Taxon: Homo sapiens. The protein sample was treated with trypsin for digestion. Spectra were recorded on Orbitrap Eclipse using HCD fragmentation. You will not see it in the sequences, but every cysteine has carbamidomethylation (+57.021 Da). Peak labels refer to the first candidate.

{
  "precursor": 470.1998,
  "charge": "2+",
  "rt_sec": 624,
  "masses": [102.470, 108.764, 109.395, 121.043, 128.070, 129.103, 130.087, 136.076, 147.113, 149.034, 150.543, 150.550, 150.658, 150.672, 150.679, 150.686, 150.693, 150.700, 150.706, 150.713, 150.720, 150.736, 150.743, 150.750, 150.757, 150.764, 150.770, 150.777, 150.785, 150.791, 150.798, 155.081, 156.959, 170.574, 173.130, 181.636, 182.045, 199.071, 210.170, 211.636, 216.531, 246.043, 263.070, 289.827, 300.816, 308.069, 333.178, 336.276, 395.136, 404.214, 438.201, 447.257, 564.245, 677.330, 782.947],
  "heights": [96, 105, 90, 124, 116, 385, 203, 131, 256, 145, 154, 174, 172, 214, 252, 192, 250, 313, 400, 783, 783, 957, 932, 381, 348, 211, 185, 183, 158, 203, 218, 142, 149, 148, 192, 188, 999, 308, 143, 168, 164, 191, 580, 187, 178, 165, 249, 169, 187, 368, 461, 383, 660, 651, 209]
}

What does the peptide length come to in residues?
Residue count: 8.

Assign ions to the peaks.
m/z 147.113: y(1) +K
m/z 333.178: y(3) +GE
m/z 404.214: y(4) +A
m/z 564.245: y(5) +C
m/z 677.330: y(6) +I
m/z 263.070: b(2) +DM[Oxidation]
m/z 129.103: y(1)-H2O
m/z 130.087: y(1)-NH3
m/z 199.071: b(2)-CH4SO
m/z 438.201: precursor-CH4SO^2

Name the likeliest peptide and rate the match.
DM[Oxidation]ICAGEK
Match confidence: 0.99

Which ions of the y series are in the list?
y1, y3, y4, y5 and y6.

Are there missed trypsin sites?
None were missed.

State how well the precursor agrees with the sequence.
The theoretical m/z is 470.1992, which gives an error of +1.4 ppm.